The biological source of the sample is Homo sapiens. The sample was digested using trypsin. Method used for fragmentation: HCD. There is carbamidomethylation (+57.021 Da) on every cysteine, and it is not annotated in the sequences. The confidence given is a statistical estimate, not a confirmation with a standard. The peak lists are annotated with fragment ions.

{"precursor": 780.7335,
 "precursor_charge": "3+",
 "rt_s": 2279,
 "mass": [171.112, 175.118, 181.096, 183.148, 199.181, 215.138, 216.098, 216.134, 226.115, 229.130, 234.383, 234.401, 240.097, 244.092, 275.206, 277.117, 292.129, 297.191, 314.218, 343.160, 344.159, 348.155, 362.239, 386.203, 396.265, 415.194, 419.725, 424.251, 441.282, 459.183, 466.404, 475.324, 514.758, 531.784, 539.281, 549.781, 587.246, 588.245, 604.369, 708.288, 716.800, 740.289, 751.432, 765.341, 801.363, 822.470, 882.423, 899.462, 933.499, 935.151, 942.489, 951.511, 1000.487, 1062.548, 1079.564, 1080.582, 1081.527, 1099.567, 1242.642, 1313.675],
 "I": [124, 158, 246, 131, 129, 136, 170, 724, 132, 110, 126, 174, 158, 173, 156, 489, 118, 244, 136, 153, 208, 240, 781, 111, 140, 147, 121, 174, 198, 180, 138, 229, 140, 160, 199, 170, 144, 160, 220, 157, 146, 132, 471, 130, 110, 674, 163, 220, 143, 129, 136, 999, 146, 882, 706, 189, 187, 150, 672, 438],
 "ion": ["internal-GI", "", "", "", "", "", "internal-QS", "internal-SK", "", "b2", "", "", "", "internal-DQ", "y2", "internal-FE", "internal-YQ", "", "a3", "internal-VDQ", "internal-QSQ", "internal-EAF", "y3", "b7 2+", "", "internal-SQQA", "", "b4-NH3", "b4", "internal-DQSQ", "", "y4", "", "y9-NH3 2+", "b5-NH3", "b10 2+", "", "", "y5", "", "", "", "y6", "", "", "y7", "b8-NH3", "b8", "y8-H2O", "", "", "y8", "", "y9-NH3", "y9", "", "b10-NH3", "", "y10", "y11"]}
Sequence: [+43.0058]-KGIVDQSQQAYQEAFEISKK, 99%
Precursor mass error: +1.3 ppm
Matched intensity: 74%
Protein: 14-3-3 protein zeta/delta (YWHAZ, P63104)
Location: 139-158
Protein's organism: Homo sapiens
Measured neutral mass: 2339.179 Da
Residues whose order the peaks leave open: K1-G2, I3-V4, D5-S7